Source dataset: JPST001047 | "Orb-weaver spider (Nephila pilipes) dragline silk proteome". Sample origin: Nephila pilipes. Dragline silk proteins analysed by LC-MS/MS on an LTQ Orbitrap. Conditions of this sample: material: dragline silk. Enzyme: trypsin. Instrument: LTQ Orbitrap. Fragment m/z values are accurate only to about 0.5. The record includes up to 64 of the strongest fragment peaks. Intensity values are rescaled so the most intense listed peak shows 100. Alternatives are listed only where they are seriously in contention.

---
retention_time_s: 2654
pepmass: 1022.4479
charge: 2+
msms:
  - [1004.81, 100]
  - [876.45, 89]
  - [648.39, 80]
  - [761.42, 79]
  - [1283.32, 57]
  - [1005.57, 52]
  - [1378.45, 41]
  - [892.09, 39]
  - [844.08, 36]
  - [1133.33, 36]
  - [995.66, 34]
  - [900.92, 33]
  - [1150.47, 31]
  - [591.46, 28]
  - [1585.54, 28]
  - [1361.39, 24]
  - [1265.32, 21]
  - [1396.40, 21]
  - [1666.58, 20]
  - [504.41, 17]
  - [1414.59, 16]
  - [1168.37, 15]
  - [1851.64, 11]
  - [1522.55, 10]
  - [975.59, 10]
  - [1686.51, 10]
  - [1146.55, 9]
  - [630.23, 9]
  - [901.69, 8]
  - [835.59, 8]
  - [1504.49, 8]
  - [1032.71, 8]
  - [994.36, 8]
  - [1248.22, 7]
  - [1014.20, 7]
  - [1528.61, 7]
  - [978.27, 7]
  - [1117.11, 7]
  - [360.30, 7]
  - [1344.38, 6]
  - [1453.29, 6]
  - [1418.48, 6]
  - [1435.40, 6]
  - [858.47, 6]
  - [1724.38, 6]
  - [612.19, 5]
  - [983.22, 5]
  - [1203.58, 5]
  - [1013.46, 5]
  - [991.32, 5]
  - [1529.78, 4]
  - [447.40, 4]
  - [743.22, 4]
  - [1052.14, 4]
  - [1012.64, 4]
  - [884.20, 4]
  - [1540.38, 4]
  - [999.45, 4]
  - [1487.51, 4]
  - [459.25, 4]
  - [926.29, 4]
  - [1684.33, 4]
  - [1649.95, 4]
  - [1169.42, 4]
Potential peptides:
1. GWNTGNN(-nh3)GGGNGVDLGSGSGGAR 0.65
2. none of these 0.35
Observed mass: 2042.881 Da
What each peak is:
360.30: y4
447.40: y5
504.41: y6
591.46: y7
648.39: y8
761.42: y9
876.45: y10
975.59: y11
1032.71: y12
1146.55: y13
1203.58: y14
1414.59: y17
1528.61: y18
1585.54: y19
1686.51: y20
844.08: y20^2+
900.92: y21^2+
459.25: b4
630.23: b6
1012.64: b11
1168.37: b13
1283.32: b14
1396.40: b15
858.47: y10-18
892.09: y21-18^2+
612.19: b6-18
994.36: b11-18
1150.47: b13-18
1265.32: b14-18
1378.45: b15-18
1522.55: b17-18
1666.58: b19-18
1851.64: b22-18
1013.46: p-18^2+
1169.42: b13 M+1
1529.78: y18 M+1